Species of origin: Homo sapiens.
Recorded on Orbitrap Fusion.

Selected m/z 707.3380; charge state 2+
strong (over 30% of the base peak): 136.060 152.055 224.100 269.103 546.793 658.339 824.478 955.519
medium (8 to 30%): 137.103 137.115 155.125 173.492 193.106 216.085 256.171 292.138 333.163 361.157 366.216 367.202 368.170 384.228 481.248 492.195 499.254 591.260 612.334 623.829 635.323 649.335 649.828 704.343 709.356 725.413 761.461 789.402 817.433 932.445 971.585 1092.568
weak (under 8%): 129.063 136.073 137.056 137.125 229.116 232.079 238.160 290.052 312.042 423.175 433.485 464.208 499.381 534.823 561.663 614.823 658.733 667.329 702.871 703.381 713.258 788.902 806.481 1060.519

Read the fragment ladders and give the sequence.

The precursor sits at m/z 707.3380 with charge 2+, so the neutral mass is 1412.661 Da.

y series read C-terminus first; origin at water plus a proton (19.018):
y1 155.125: +136.107 = K(+8.01)
y2 256.171: +101.046 = T
y3 384.228: +128.057 = Q
y4 499.254: +115.026 = D
y5 612.334: +113.080 = L/I
y6 725.413: +113.079 = L/I
y7 824.478: +99.065 = V
y8 955.519: +131.041 = M
y9 1092.568: +137.049 = H
Interval from the last y ion to the full peptide (MH+): 321.10 = a stretch of undetermined residues

So far the sequence reads (321.10 Da)HMVLLDQTK[Label:13C(6)15N(2)], with masses in place of the unread parts. I and L are not distinguished.

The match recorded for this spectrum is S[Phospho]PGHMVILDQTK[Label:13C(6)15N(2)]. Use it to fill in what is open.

321.10: S[Phospho]PG, 321.073 by calculation
Peptide mass: 1412.661 Da (calculated).

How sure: confident, 99%
Identified fragments: 155.125 is y1 | 256.171 is y2 | 384.228 is y3 | 499.254 is y4 | 612.334 is y5 | 725.413 is y6 | 824.478 is y7 | 955.519 is y8 | 1092.568 is y9 | 546.793 is y9^2 | 623.829 is y11^2 | 137.115 is y1-H2O | 238.160 is y2-H2O | 366.216 is y3-H2O | 367.202 is y3-NH3 | 481.248 is y4-H2O | 806.481 is y7-H2O | 614.823 is y11-H2O^2 | 224.100 is b3-H3PO4 | 361.157 is b4-H3PO4 | 492.195 is b5-H3PO4 | 591.260 is b6-H3PO4 | 704.343 is b7-H3PO4 | 817.433 is b8-H3PO4 | 932.445 is b9-H3PO4 | 1060.519 is b10-H3PO4 | 658.339 is precursor-H3PO4^2 | 229.116 is int LD | 269.103 is int HM | 292.138 is int PGH | 368.170 is int HMV | 423.175 is int PGHM | 635.323 is int PGHMVI